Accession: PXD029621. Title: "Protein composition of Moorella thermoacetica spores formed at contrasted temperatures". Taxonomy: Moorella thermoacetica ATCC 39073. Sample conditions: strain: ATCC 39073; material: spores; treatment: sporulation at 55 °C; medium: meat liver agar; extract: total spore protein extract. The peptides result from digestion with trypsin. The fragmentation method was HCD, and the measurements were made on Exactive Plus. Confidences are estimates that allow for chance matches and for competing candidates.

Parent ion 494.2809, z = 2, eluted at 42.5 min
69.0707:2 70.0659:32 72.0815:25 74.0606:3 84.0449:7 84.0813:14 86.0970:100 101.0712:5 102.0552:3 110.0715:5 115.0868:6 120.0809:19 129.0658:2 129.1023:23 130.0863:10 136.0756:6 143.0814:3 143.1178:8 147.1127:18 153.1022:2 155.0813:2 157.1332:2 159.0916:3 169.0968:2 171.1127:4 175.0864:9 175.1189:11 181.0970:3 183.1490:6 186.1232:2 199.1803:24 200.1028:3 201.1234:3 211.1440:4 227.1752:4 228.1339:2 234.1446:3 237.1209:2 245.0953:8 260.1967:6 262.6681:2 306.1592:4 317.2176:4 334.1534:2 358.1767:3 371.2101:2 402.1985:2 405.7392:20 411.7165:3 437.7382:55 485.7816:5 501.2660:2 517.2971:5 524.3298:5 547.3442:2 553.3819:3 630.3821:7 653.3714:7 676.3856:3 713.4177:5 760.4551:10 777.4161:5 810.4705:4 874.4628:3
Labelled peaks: [(147.1127, "y1 +K"), (260.1967, "y2 +L"), (317.2176, "y3 +G"), (517.2971, "y5 +AE"), (630.3821, "y6 +I"), (777.4161, "y7 +M(+15.99)"), (874.4628, "y8 +P"), (437.7382, "y8 2+"), (211.1440, "b2 +IP"), (358.1767, "b3 +M(+15.99)"), (129.1023, "y1-H2O"), (130.0863, "y1-NH3"), (713.4177, "y7-CH4SO"), (810.4705, "y8-CH4SO"), (405.7392, "y8-CH4SO 2+"), (183.1490, "a2"), (143.1178, "internal GL-CO"), (171.1127, "internal GL"), (245.0953, "internal PM(+15.99)"), (70.0659, "imm. P"), (84.0449, "imm. E-H2O"), (84.0813, "imm. K-NH3"), (86.0970, "imm. L/I"), (102.0552, "imm. E")]
Best candidate: IPM(+15.99)IAEGLK [secure, 99%]
Modifications: oxidation on M3
Molecular formula: C44H78N10O13S
Calculated mass: 986.5471 Da
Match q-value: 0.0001
Precursor neutral mass: 986.547 Da
Residues the ladder does not order: A5-E6